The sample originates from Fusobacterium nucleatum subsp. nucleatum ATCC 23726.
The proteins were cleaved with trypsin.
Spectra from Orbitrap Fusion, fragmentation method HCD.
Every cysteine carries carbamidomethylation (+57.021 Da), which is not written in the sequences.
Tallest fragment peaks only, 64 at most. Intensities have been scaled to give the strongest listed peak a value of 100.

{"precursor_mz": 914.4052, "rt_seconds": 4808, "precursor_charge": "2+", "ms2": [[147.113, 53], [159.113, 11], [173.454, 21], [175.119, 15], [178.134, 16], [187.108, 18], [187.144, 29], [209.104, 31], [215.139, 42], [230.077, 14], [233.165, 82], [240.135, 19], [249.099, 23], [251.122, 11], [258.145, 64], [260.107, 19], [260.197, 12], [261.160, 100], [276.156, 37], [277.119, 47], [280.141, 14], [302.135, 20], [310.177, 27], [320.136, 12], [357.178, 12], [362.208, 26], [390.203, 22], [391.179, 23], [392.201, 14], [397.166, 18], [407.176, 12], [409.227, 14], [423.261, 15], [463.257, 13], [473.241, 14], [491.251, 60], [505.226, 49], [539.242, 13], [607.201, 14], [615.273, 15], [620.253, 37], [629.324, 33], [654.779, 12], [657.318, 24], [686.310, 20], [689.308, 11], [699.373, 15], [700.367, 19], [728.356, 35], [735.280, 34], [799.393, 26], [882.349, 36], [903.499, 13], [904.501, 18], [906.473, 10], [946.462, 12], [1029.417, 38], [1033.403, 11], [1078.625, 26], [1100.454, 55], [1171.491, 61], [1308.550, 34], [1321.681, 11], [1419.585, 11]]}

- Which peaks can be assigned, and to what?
  y(1)+ = 147.113 | y(2)+ = 276.156 | y(3)+ = 391.179 | y(4)+ = 505.226 | y(5)+ = 620.253 | y(6)+ = 735.280 | y(7)+ = 882.349 | y(8)+ = 1029.417 | y(9)+ = 1100.454 | y(10)+ = 1171.491 | y(11)+ = 1308.550 | y(11)++ = 654.779 | b(2)+ = 261.160 | b(3)+ = 392.201 | b(5)+ = 657.318 | b(6)+ = 728.356 | b(7)+ = 799.393 | b(8)+ = 946.462 | y(2)-H2O+ = 258.145 | y(12)-NH3+ = 1419.585 | a(2)+ = 233.165 | a(5)+ = 629.324 | internal HA = 209.104 | internal DN = 230.077 | internal MQ = 260.107 | internal HAA = 280.141 | internal MQH = 397.166 | internal FMQ = 407.176

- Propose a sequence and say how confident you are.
  IFMQHAAFFDDNDEK
ID confidence: confident

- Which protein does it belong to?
  Spermidine/putrescine import ATP-binding protein PotA (potA, Q8RI39), residues 335 to 349.

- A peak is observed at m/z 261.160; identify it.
  m/z 261.160 is b(2)+: the first 2 residues (IF), charge 1+.

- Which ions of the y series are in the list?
  y1, y2, y3, y4, y5, y6, y7, y8, y9, y10 and y11.